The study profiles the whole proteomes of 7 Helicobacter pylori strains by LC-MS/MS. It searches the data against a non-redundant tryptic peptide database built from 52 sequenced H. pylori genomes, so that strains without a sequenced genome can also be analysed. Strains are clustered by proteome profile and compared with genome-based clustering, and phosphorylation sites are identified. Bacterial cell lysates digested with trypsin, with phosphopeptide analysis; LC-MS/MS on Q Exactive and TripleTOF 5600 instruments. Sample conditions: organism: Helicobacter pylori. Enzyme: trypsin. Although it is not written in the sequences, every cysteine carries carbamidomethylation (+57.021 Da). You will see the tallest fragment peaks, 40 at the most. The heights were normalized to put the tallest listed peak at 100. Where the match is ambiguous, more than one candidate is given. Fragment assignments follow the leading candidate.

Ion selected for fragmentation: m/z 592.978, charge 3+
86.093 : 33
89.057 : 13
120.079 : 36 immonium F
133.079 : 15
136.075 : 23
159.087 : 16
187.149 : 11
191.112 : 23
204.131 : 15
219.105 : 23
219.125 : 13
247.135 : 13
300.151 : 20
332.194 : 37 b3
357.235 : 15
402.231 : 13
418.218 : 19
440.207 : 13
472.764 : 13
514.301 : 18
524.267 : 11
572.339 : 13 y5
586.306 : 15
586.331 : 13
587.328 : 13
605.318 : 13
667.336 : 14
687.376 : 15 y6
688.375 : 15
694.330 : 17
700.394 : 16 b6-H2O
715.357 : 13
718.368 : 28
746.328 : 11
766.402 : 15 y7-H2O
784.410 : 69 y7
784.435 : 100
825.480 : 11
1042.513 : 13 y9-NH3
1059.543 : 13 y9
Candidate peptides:
1) AFILWSFQPDNTPLK (0.90)
Modifications: none | Elemental formula: C86H125N19O22 | Calculated mass: 1775.9247 Da | Explained intensity: 28% | Backbone bonds with an ion: 5 of 14 | From protein: Cyclic dehypoxanthine futalosine synthase (mqnC, A0AB74KMV3) | Taxon: Helicobacter pylori